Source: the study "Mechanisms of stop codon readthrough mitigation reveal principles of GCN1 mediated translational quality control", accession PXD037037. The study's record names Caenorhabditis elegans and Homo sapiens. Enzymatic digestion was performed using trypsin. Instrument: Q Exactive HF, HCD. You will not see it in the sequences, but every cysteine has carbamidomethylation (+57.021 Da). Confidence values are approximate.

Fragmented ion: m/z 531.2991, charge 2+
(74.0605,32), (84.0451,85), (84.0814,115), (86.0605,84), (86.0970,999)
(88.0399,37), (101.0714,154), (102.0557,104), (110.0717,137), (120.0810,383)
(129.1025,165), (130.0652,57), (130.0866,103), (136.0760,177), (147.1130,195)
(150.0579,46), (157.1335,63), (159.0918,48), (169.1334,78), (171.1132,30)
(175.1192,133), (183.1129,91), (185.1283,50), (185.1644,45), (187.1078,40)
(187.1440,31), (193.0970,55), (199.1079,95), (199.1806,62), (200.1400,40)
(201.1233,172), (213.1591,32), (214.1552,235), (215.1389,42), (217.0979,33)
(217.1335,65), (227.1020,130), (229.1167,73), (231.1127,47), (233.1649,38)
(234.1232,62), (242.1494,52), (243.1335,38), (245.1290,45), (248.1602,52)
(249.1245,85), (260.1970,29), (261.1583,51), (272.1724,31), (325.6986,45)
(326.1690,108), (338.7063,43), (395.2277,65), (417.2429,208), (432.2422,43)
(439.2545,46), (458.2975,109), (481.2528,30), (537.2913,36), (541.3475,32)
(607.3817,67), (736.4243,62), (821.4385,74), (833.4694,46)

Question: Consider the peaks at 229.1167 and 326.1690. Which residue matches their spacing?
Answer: A difference of 97.0523 is observed; it matches proline (P), residue mass 97.0528.

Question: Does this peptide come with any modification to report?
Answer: No, nothing to report.

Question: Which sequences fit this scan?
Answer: LDPEVIFTK
ID confidence: high, 99%

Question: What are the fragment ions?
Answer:
86.0970,imm(L/I)
120.0810,imm(F)
417.2429,y7^2+
147.1130,y1
201.1233,a2
129.1025,y1-H2O
227.1020,int. PE
84.0814,imm(K-NH3)
326.1690,b3
102.0557,imm(E)
130.0866,y1-NH3
199.1079,int. PE-CO
249.1245,int. FT
84.0451,imm(E-H2O)
229.1167,b2
607.3817,y5
395.2277,y3
736.4243,y6
248.1602,y2
261.1583,int. IF
231.1127,int. FT-H2O
439.2545,int. PEVI
833.4694,y7
185.1644,int. VI-CO
233.1649,int. IF-CO
88.0399,imm(D)
213.1591,int. VI
74.0605,imm(T)

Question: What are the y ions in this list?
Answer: y1, y2, y3, y5, y6 and y7.

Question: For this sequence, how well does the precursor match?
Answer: Error +3.0 ppm vs. calculated m/z 531.2975.

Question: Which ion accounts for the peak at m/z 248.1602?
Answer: The peak at m/z 248.1602 comes from y2, that is, the last 2 residues (TK), charge 1+.

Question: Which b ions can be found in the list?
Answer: b2 and b3.